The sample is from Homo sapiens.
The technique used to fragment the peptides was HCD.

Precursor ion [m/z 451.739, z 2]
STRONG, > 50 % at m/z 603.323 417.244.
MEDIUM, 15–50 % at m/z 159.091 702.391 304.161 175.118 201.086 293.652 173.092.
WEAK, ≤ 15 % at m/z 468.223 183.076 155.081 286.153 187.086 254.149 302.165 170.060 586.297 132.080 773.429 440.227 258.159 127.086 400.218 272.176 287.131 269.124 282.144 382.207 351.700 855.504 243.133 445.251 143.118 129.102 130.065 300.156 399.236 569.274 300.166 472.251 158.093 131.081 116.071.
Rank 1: EAVWLER (confidence 99%)
PTMs: none; Backbone bonds with an ion: 6 of 6; Source protein: DNA-3-methyladenine glycosylase (MPG, P29372); Protein positions: 240-246; Precursor neutral mass: 901.463 Da
Peak labels:
- y1 +R, 175.118
- y2 +E, 304.161
- y3 +L, 417.244
- y4 +W, 603.323
- y4^2+, 302.165
- y5 +V, 702.391
- y5^2+, 351.700
- y6 +A, 773.429
- b2 +EA, 201.086
- b3 +V, 300.156
- y1-NH3, 158.093
- y2-H2O, 286.153
- y2-NH3, 287.131
- y3-H2O, 399.236
- y3-NH3, 400.218
- y4-NH3, 586.297
- y4-NH3^2+, 293.652
- b2-H2O, 183.076
- b3-H2O, 282.144
- b4-H2O, 468.223
- a2, 173.092
- internal LE, 243.133
- imm W, 159.091